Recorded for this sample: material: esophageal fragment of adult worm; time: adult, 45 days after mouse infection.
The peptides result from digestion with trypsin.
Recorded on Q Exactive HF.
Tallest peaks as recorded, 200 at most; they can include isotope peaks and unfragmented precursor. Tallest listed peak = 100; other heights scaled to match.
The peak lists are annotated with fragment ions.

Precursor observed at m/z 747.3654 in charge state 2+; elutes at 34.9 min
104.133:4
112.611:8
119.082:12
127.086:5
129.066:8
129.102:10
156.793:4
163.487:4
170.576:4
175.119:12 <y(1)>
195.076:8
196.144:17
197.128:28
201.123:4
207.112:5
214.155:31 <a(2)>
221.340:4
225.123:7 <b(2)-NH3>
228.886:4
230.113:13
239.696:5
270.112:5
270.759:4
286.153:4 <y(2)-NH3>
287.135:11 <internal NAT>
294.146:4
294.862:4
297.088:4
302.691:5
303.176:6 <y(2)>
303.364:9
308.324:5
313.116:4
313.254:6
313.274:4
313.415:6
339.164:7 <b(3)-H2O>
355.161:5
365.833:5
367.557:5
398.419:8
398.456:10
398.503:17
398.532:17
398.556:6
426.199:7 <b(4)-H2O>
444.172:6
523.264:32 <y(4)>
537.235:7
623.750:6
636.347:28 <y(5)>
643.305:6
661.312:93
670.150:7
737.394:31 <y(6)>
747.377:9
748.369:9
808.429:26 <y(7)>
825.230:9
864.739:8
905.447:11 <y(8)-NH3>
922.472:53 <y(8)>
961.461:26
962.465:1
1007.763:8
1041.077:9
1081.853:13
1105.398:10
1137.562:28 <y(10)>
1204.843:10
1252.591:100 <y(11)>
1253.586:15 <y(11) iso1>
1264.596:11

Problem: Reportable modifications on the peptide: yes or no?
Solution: The answer is no.

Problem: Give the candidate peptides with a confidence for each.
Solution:
  QIDSQNATLGYQR [highly likely, 90%]

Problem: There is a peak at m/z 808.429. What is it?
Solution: m/z 808.429 is assigned as y(7), that is, the last 7 residues (ATLGYQR), charge 1+.

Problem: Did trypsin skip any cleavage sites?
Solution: No missed cleavages.

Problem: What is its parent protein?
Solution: Putative junctophilin (G4VRF7), residues 622 to 634.

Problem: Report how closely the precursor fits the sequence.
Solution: With a calculated m/z of 747.3708, the error comes to -7.2 ppm.